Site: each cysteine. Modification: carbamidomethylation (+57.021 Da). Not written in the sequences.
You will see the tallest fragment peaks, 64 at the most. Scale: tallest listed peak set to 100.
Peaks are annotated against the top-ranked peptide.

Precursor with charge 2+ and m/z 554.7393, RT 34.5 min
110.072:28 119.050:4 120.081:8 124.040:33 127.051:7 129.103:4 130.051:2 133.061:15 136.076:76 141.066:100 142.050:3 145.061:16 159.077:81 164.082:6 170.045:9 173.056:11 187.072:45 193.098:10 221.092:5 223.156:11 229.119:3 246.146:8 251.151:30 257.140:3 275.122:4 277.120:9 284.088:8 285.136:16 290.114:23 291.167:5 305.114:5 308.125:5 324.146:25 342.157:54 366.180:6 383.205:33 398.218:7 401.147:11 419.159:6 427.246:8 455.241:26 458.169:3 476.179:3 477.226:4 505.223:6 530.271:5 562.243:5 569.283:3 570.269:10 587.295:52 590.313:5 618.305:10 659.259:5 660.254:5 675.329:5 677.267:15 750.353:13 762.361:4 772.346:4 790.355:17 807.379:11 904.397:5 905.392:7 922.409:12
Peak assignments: 159.08 is a2; 136.08 is Imm-Y; 342.16 is internal-GFH; 587.30 is y5; 187.07 is b2; 383.21 is y3; 251.15 is internal-HL; 110.07 is Imm-H; 455.24 is internal-GFHL; 790.36 is y7-NH3; 285.14 is internal-FH; 145.06 is internal-N[Deamidated]G-CO; 133.06 is y1; 750.35 is y6; 922.41 is y8; 807.38 is y7; 173.06 is internal-N[Deamidated]G; 223.16 is internal-HL-CO; 193.10 is internal-GY-CO; 570.27 is y5-NH3; 120.08 is Imm-F; 284.09 is b3-H2O; 246.15 is y2; 398.22 is internal-FHL; 366.18 is y3-NH3; 505.22 is internal-YGFH; 530.27 is y4; 221.09 is internal-GY; 229.12 is y2-NH3; 257.14 is internal-FH-CO
Assignment: GEN[Deamidated]GYGFHLN (prob. 0.99)
Calculated mass: 1107.4621 Da; Precursor mass error: +1.7 ppm

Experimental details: Sample organism: Homo sapiens. Method used for fragmentation: HCD.